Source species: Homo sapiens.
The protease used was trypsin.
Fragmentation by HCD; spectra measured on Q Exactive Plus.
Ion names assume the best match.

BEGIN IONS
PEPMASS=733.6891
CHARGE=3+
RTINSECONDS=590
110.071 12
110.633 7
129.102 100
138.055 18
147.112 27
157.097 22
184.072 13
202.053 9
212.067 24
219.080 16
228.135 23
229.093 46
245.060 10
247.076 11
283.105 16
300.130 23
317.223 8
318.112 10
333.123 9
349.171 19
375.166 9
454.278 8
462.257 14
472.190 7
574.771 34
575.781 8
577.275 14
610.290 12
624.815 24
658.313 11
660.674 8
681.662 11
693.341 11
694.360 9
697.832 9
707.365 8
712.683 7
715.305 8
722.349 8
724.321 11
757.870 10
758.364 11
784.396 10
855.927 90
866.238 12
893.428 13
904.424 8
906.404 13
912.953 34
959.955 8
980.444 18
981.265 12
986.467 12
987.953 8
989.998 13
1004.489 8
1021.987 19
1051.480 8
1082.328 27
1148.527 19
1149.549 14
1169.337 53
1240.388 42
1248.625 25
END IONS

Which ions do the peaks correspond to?
Imm-H	110.071
a2	129.102
y1	147.112
b2	157.097
internal AM(+15.99)	219.080
b3	228.135
internal GGN	229.093
y3	317.223
internal AM(+15.99)N	333.123
b4	375.166
y4	454.278
b5-NH3	472.190
y12^2	624.815
y19^3	681.662
y13^2	693.341
y14^2	757.870
y16^2	855.927
y17-NH3^2	904.424
y17^2	912.953
y18^2	986.467
y10	1004.489
y19^2	1021.987
y12	1248.625

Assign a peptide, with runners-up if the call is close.
GVAM(+15.99)NPVEHPFGGGNHQHIGK - near certain, 99%